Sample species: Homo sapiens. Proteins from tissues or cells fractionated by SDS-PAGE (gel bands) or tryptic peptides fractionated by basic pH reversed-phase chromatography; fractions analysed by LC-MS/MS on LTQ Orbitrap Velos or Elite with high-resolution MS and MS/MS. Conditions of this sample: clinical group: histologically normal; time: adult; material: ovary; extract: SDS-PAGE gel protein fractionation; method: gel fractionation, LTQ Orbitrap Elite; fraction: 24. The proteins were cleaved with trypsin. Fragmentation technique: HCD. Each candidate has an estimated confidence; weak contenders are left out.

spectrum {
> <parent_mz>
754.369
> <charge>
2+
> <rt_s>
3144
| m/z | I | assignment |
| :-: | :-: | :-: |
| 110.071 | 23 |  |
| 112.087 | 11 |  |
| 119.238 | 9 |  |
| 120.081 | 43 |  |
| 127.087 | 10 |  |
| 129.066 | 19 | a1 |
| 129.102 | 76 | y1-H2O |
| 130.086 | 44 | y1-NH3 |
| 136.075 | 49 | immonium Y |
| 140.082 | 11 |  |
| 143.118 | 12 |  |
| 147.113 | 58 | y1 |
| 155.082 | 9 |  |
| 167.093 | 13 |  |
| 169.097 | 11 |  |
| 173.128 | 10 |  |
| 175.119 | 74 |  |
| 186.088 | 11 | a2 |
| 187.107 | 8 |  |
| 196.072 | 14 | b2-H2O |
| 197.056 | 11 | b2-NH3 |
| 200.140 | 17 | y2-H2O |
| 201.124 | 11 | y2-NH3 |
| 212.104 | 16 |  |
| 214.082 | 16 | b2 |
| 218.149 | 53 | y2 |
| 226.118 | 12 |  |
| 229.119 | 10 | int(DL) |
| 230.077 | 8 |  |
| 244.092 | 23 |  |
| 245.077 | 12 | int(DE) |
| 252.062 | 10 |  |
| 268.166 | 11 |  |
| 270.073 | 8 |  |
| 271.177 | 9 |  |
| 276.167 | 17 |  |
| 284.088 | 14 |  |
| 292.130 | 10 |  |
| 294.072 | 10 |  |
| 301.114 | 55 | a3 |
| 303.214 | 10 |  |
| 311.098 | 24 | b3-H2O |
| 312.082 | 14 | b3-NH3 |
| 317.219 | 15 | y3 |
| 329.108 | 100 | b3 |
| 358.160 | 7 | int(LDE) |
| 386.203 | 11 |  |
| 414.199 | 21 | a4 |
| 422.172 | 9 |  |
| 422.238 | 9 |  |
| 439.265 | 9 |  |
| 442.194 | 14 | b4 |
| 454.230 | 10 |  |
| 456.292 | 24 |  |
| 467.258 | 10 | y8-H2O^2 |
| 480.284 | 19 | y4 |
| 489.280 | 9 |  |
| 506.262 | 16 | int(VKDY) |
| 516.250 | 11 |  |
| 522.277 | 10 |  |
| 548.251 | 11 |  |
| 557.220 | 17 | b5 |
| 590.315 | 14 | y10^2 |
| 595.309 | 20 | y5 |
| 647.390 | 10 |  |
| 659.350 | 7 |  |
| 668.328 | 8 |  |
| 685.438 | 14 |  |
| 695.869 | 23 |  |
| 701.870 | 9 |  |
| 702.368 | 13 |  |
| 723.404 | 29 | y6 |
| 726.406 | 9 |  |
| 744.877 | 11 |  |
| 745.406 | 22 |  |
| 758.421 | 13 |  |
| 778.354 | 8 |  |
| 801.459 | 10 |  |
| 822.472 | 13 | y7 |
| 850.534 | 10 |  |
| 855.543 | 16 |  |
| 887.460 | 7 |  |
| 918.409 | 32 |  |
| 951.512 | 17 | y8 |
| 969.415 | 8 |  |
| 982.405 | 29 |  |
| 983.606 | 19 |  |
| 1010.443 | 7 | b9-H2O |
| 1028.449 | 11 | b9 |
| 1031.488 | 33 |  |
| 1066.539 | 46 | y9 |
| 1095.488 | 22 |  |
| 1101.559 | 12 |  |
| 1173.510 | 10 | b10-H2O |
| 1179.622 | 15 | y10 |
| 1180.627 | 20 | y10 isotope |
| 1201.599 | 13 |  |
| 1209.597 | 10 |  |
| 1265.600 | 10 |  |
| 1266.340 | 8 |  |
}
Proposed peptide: (ac)-NGDLDEVKDYVAK (prob. 0.99)
PTMs: acetylation on the N-terminus | Molecular formula: C65H102N16O25 | Theoretical neutral mass: 1506.7202 Da | Matched intensity: 50% | Bond coverage: 11 of 12 | Protein: Myotrophin (MTPN, P58546) | Taxon: Homo sapiens | Stretches of unproven order: N1-G2